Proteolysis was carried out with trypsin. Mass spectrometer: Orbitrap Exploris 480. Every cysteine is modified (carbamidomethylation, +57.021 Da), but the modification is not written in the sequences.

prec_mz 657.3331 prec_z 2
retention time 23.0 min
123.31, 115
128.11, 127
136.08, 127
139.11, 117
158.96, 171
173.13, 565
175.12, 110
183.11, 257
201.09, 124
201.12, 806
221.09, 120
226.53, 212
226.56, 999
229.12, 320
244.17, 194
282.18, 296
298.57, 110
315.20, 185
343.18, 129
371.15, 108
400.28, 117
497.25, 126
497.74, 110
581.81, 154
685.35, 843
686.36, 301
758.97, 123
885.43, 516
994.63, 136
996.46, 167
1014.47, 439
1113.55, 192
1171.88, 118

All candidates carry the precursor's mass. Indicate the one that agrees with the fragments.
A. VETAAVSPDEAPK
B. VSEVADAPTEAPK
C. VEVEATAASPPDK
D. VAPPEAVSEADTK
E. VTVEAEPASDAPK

VTVEAEPASDAPK, option E.

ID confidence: high
Annotation: a2+ at 173.13, b2-H2O+ at 183.11, EA internal at 201.09, b2+ at 201.12, VE internal at 229.12, y2+ at 244.17, b3-H2O+ at 282.18, y3+ at 315.20, y7++ at 343.18, PASD internal at 371.15, y7+ at 685.35, y9+ at 885.43, y10-H2O+ at 996.46, y10+ at 1014.47, y11+ at 1113.55